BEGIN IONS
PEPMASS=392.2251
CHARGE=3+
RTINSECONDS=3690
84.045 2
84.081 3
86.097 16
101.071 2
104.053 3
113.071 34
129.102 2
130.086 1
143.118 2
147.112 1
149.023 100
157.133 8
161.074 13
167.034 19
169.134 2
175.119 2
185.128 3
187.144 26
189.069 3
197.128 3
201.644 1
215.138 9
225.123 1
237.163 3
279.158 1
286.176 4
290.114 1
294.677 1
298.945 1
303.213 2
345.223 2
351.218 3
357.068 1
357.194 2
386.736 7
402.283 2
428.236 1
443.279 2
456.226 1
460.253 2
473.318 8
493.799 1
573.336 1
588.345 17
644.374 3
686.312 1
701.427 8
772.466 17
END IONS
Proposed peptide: GMTLAIDAVRK
Probability correct: 0.99
Chemical formula: C50H91N15O15S | Calculated monoisotopic mass: 1173.6540 Da | Explained intensity: 34% | Backbone bonds with an ion: 9 of 10 | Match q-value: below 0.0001 | Protein: Pyruvate carboxylase (BATR1942_05205, A0ABM5LVT0) | Protein positions: 657-667 | Organism: Bacillus atrophaeus
Labelled peaks: 147.112 (y1) | 303.213 (y2) | 402.283 (y3) | 201.644 (y3(2+)) | 473.318 (y4) | 237.163 (y4(2+)) | 588.345 (y5) | 294.677 (y5(2+)) | 701.427 (y6) | 351.218 (y6(2+)) | 772.466 (y7) | 386.736 (y7(2+)) | 443.279 (y8(2+)) | 493.799 (y9(2+)) | 189.069 (b2) | 290.114 (b3) | 129.102 (y1-18) | 130.086 (y1-17) | 456.226 (b5-18) | 161.074 (a2) | 286.176 (int TLA) | 84.081 (imm(K-17)) | 86.097 (imm(L/I)) | 104.053 (imm(M))

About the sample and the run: Species of origin: Bacillus atrophaeus ATCC 9372. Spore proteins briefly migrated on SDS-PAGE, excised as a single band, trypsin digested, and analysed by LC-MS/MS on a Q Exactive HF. Conditions of this sample: strain: ATCC 9372; material: spores; extract: SDS-PAGE single band, trypsin digest. Protein cleavage by trypsin. Data were collected on Q Exactive HF.